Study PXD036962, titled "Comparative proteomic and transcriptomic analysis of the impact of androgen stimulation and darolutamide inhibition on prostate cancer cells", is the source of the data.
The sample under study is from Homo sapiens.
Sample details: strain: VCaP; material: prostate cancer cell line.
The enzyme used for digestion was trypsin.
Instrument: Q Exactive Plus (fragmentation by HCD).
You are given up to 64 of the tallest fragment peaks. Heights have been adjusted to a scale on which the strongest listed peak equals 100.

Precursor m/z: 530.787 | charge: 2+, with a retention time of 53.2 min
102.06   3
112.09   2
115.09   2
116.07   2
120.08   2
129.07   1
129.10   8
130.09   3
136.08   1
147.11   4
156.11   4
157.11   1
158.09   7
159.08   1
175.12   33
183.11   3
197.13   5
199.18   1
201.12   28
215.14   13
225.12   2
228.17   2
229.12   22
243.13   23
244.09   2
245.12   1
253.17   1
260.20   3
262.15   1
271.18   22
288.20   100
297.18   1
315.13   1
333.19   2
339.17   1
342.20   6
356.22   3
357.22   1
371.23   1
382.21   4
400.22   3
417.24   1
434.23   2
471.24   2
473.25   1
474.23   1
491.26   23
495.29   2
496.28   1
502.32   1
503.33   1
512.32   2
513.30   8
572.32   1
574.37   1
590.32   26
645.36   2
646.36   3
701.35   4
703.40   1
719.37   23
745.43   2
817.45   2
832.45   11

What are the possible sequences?
DLLEVGTASR
Certainty: confident, 99%

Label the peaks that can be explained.
102.06,Imm-E
112.09,Imm-R-NH3
157.11,y1-H2O
158.09,y1-NH3
159.08,GT internal
175.12,y1
201.12,a2
215.14,LE-CO internal
225.12,LE-H2O internal
229.12,b2
243.13,LE internal
245.12,y2-NH3
262.15,y2
333.19,y3
342.20,b3
356.22,LLE internal
434.23,y4
471.24,b4
473.25,y5-H2O
474.23,y5-NH3
491.26,y5
572.32,y6-H2O
590.32,y6
701.35,y7-H2O
719.37,y7
832.45,y8